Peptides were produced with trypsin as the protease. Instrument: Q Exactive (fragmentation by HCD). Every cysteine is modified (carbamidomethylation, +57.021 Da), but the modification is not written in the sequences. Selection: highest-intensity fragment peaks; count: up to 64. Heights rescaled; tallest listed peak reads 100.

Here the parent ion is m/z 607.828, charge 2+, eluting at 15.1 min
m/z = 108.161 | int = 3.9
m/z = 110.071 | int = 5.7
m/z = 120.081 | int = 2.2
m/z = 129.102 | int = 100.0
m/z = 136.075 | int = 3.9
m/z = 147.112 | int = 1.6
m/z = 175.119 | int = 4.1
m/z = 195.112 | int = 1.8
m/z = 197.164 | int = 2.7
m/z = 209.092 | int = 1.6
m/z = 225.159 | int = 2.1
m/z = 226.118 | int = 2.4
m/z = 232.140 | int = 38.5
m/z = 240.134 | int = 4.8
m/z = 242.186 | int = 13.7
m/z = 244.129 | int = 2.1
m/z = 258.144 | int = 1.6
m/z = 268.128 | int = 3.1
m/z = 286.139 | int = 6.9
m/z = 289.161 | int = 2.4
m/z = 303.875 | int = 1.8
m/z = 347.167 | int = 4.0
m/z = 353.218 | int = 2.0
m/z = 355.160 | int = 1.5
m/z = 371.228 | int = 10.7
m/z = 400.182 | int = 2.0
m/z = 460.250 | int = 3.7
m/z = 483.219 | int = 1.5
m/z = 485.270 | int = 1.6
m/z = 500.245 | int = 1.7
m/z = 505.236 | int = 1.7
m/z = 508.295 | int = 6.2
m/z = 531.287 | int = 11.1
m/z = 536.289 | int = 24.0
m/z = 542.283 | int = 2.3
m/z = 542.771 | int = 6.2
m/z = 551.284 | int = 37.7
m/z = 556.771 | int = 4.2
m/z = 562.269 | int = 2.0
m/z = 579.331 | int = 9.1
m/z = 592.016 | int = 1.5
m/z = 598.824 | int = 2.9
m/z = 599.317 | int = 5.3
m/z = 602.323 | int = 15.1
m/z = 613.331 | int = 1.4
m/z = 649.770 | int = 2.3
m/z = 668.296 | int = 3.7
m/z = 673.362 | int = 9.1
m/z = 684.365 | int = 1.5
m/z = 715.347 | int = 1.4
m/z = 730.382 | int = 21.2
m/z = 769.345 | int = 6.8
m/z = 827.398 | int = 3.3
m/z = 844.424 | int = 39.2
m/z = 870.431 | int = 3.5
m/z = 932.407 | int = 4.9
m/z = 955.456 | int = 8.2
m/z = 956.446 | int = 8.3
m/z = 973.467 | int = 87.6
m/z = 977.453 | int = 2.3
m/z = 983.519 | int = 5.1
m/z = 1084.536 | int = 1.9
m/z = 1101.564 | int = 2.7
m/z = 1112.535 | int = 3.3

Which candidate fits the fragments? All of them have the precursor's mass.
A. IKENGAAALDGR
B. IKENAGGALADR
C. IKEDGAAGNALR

The answer is IKENGAAALDGR, option A.

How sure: 99%
Annotation: y1 175.119 | y2 232.140 | y3 347.167 | y4 460.250 | y5 531.287 | y6 602.323 | y7 673.362 | y8 730.382 | y9 844.424 | y10 973.467 | y11 1101.564 | y11^2 551.284 | b2 242.186 | b3 371.228 | b4 485.270 | b6 613.331 | b7 684.365 | b10 983.519 | y9-NH3 827.398 | y10-H2O 955.456 | y10-NH3 956.446 | y11-NH3 1084.536 | y11-NH3^2 542.771 | b2-NH3 225.159 | b3-H2O 353.218 | precursor-H2O^2 598.824 | precursor-NH3^2 599.317 | int KE-H2O 240.134 | int KE 258.144 | int LDG 286.139